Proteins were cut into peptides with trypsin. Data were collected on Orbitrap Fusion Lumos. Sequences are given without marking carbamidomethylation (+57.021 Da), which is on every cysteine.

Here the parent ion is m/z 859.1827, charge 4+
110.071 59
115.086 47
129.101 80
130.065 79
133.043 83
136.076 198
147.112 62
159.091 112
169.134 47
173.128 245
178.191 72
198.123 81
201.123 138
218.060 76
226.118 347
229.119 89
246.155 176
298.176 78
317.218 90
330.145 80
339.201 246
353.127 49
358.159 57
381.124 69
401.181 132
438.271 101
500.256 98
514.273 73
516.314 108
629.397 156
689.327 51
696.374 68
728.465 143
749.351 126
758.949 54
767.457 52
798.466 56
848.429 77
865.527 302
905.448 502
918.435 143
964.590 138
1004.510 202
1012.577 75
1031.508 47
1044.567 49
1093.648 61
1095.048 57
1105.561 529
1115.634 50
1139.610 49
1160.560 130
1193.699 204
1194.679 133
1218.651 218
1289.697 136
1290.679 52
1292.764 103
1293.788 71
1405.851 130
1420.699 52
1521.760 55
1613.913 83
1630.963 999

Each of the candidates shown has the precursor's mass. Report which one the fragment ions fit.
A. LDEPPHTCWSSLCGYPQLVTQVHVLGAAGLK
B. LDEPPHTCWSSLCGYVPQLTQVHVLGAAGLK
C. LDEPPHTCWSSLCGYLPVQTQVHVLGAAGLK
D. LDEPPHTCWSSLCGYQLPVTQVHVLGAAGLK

The answer is LDEPPHTCWSSLCGYPQLVTQVHVLGAAGLK, option A. b and y ions matched in the spectrum: 15 for A, 12 for B, 12 for C and 13 for D.

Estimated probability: 99%
Labelled peaks: 110.071 -> immonium H | 129.101 -> y1-18 | 133.043 -> immonium C(cam) | 136.076 -> immonium Y | 147.112 -> y1 | 159.091 -> immonium W | 201.123 -> a2 | 229.119 -> b2 | 317.218 -> y3 | 339.201 -> internal-PQL | 358.159 -> b3 | 381.124 -> internal-CGY | 438.271 -> internal-PQLV | 516.314 -> y6 | 629.397 -> y7 | 689.327 -> b6 | 728.465 -> y8 | 758.949 -> y15-17^2+ | 767.457 -> y15^2+ | 865.527 -> y9 | 964.590 -> y10 | 1193.699 -> y12 | 1292.764 -> y13 | 1405.851 -> y14 | 1630.963 -> y16